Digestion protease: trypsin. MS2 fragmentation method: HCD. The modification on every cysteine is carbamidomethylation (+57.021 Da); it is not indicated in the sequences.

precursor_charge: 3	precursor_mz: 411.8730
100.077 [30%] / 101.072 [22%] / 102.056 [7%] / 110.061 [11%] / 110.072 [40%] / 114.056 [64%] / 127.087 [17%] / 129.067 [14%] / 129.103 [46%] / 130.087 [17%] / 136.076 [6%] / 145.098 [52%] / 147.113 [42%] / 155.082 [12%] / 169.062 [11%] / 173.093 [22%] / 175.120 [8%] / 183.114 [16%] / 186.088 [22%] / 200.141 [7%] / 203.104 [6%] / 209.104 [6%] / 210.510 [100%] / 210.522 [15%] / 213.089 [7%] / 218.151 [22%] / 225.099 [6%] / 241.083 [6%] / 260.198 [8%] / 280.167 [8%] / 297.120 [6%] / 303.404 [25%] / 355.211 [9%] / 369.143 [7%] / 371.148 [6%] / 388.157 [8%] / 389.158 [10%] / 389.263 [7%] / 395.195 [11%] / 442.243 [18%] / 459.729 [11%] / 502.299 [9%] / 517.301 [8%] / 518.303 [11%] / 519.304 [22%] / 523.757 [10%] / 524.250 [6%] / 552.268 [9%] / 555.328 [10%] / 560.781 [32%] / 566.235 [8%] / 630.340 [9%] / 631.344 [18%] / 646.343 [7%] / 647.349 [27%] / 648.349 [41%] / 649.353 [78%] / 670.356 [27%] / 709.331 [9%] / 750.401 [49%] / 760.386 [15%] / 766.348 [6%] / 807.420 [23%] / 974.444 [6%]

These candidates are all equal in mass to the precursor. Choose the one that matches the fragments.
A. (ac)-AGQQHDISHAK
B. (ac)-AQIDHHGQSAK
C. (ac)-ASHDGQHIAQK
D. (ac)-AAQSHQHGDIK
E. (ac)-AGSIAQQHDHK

Option A. How many b and y ions match? 9 for A, 4 for B, 4 for C, 4 for D and 3 for E.

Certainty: 99%
Labelled peaks: 101.072 Q immonium | 110.072 H immonium | 114.056 b1 | 129.103 y1-H2O | 130.087 y1-NH3 | 147.113 y1 | 200.141 y2-H2O | 218.151 y2 | 355.211 y3 | 442.243 y4 | 459.729 y8-NH3²⁺ | 523.757 y9-NH3²⁺ | 552.268 y10-NH3²⁺ | 555.328 y5 | 560.781 y10²⁺ | 670.356 y6 | 807.420 y7